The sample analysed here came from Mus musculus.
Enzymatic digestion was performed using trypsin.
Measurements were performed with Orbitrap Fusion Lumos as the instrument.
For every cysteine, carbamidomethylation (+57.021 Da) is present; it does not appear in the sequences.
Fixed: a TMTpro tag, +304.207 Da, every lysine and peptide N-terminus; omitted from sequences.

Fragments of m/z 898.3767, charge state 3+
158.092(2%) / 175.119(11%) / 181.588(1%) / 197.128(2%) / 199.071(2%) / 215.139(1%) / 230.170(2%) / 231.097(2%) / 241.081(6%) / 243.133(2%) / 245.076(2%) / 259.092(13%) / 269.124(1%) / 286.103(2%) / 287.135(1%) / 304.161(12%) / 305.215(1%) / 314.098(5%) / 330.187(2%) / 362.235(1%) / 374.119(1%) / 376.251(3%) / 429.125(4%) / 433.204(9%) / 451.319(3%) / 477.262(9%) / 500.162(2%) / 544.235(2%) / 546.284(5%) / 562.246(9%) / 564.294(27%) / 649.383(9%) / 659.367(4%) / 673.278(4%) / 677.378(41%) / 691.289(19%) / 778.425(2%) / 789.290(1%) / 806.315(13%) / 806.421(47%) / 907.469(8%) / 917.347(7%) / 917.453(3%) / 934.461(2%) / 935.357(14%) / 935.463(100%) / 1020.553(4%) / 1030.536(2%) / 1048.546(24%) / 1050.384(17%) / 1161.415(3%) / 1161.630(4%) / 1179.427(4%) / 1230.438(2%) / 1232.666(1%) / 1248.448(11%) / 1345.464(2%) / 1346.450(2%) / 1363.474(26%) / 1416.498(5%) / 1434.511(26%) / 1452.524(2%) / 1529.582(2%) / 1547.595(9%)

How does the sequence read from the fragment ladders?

The precursor sits at m/z 898.3767 with charge 3+, so the neutral mass is 2692.108 Da.

The y-ion series, read from the C-terminus, with a start of 19.018 (water plus a proton):
y1 175.119: +156.101 = R
y2 304.161: +129.042 = E
y3 433.204: +129.043 = E
y4 562.246: +129.042 = E
y5 691.289: +129.043 = E
y6 806.315: +115.026 = D
y7 935.357: +129.042 = E
y8 1050.384: +115.027 = D
y9 1179.427: +129.043 = E
MH+ minus the last y ion: 1513.69 = a stretch that the mass alone does not identify

Series: b; read from: N-terminus; start: a proton (1.007):
b1 362.235: +361.228 = G with the terminal +304.21
b2 477.262: +115.027 = D
b3 564.294: +87.032 = S
b4 677.378: +113.084 = L/I
b5 806.421: +129.043 = E
b6 935.463: +129.042 = E
b7 1048.546: +113.083 = L/I
b8 1161.630: +113.084 = L/I
b9 1232.666: +71.036 = A

The complement of y 1179.427 lies 282.03 from b 1232.666: a stretch that the mass alone does not identify

Putting the steps together: GDSLEELLA(282.03 Da)EDEDEEEER. This is not a full sequence. Read L as L or I.

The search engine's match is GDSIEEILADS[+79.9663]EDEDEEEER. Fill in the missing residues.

Gap 282.03 -> DS[+79.9663] (282.025)
Peptide mass: 2692.108 Da (calculated).

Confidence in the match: 99%
Interpreted peaks:
b6 935.463
b5 806.421
b4 677.378
b3 564.294
y12-98 1434.511
y11-98 1363.474
b7 1048.546
y5 691.289
y8 1050.384
y7 935.357
y6 806.315
int(EE) 259.092
y2 304.161
y10-98 1248.448
y1 175.119
y3 433.204
y4 562.246
y13-98 1547.595
b2 477.262
a4 649.383
a6 907.469
y7-18 917.347
int(EE-18) 241.081
b3-18 546.284
b8 1161.630
y9 1179.427
y5-18 673.278
b4-18 659.367
a7 1020.553
y9-18 1161.415
b6-18 917.453
a5 778.425
int(EE-28) 231.097
int(ED) 245.076
b7-18 1030.536
y1-17 158.092
int(IE) 243.133
y4-18 544.235
int(IE-28) 215.139
tag ion 305.215
y6-17 789.290
b1 362.235
y2-17 287.135
int(EDE) 374.119
b9 1232.666